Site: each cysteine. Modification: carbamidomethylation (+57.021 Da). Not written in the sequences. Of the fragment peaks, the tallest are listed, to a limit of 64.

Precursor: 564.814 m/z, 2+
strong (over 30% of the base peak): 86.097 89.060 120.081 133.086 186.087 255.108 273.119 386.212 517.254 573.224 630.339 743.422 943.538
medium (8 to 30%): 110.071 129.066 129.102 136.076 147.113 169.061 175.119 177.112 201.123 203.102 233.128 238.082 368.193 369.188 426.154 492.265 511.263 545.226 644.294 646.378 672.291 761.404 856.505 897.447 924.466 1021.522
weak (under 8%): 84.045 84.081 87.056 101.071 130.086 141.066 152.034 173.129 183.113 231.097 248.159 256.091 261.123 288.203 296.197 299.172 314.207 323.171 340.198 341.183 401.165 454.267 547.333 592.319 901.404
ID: GQSLIIMPNR
How sure: high
Modifications: none | Molecular formula: C48H85N15O14S | Calculated monoisotopic mass: 1127.6121 Da | Backbone bonds with an ion: 6 of 9 | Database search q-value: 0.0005 | Precursor neutral mass: 1127.613 Da | Order not fixed by the main ion series: G1-Q2, P8-N9
Peak assignments: y1 at 175.119, y3 at 386.212, y4 at 517.254, y5 at 630.339, y7 at 856.505, y8 at 943.538, b2 at 186.087, b3 at 273.119, y3-NH3 at 369.188, b2-NH3 at 169.061, b3-H2O at 255.108, b3-NH3 at 256.091, b4-H2O at 368.193, int(SL-CO) at 173.129, int(SL-H2O) at 183.113, int(SL) at 201.123, int(SLI-H2O) at 296.197, int(SLI) at 314.207, immonium Q-NH3 at 84.045, immonium L/I at 86.097, immonium N at 87.056, immonium Q at 101.071

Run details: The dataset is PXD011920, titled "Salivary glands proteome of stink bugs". Conditions of this sample: material: salivary glands (mature females); extract: soluble protein, trypsin digest. The protease used was trypsin. For these measurements the instrument was Q Exactive Plus.